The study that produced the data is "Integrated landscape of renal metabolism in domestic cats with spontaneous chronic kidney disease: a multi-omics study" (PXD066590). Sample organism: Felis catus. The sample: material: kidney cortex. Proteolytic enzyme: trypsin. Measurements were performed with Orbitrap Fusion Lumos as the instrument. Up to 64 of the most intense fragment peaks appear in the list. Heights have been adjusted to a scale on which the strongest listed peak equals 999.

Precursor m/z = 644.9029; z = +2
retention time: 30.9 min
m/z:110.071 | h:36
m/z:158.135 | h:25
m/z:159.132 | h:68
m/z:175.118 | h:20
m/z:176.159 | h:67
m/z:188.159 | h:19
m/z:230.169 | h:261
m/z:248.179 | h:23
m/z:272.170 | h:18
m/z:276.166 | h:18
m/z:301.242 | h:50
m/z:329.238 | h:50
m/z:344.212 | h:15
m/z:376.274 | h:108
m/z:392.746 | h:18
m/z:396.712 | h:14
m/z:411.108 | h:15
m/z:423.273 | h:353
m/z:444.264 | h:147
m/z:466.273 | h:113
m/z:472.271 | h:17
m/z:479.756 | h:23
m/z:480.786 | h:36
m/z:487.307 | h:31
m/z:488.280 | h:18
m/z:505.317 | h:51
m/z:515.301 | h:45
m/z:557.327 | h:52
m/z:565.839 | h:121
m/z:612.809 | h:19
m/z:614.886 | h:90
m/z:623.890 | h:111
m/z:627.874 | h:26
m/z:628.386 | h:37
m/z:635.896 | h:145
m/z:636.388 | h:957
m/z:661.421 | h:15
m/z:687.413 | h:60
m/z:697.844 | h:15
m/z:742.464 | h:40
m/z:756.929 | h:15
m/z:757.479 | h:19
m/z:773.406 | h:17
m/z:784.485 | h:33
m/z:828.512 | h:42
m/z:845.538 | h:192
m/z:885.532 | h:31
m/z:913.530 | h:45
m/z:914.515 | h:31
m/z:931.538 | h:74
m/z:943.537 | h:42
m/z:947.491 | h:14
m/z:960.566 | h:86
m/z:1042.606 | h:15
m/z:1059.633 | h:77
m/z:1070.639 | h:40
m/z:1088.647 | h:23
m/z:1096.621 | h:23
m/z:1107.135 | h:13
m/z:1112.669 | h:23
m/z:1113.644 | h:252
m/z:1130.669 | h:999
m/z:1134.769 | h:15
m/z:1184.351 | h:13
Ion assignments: 376.274 y1+ +K[TMT6plex], 505.317 y2+ +E, 661.421 y3+ +R, 845.538 y5+ +AL, 423.273 y5++, 960.566 y6+ +D, 480.786 y6++, 329.238 b1+ +[TMT6plex]-V, 444.264 b2+ +D, 515.301 b3+ +A, 628.386 b4+ +L, 784.485 b5+ +R, 392.746 b5++, 913.530 b6+ +E, 757.479 y4-NH3+, 828.512 y5-NH3+, 943.537 y6-NH3+, 472.271 y6-NH3++, 301.242 a1+, 487.307 a3+, 885.532 a6+, 635.896 parent-H2O++, 636.388 parent-NH3++, 230.169 cleaved tag
Interpretation: [TMT6plex]-VDALREK[TMT6plex] [very strong, 99%]
Precursor mass error: -0.3 ppm; Matched intensity: 51%; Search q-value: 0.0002; From protein: Albumin (ALB, P49064); Protein positions: 206-212; Species: Felis catus; Neutral mass: 1287.791 Da